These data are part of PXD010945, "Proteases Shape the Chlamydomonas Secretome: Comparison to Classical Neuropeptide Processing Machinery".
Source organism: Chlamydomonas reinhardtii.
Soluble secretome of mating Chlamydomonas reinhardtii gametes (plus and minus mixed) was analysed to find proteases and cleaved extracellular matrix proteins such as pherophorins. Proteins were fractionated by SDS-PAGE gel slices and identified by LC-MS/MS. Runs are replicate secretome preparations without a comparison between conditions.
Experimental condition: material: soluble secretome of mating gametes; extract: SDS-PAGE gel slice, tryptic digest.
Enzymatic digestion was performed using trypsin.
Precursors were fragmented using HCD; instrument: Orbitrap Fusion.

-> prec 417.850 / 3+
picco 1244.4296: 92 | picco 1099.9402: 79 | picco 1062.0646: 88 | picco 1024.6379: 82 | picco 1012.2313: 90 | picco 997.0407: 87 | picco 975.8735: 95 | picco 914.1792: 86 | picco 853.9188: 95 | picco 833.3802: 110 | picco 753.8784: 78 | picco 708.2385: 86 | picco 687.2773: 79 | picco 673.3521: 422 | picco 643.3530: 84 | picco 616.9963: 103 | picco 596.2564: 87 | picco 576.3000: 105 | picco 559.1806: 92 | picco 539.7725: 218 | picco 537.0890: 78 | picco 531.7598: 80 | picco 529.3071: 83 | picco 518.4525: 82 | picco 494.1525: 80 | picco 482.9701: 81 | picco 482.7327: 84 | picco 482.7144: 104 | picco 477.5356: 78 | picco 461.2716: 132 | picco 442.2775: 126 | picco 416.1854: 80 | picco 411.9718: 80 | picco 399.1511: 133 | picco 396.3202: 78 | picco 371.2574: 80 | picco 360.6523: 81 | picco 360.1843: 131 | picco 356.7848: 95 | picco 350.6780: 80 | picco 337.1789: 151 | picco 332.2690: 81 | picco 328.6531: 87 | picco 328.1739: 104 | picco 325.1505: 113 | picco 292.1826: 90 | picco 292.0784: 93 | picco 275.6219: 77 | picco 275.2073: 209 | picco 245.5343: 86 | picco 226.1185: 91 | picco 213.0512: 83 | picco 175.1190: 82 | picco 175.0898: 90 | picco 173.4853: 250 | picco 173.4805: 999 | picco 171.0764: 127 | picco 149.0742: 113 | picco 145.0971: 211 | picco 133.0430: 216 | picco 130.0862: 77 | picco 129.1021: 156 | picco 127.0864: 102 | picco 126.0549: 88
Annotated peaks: 275.2073 y2, 461.2716 y4, 576.3000 y5, 673.3521 y6, 337.1789 y6 2+, 833.3802 y7, 482.7144 y8 2+, 129.1021 y1-H2O, 130.0862 y1-NH3, 328.1739 y6-H2O 2+, 133.0430 Imm-C(cam)
Assignment: ESAMC(+57.02)PDADKK (confidence 0.99)
PTMs: carbamidomethylation on C5
Elemental formula: C49H82N14O20S2
Theoretical neutral mass: 1250.5271 Da
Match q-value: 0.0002
Species: Chlamydomonas reinhardtii
Observed mass: 1250.528 Da
Residues whose order the peaks leave open: E1-A3, A8-D9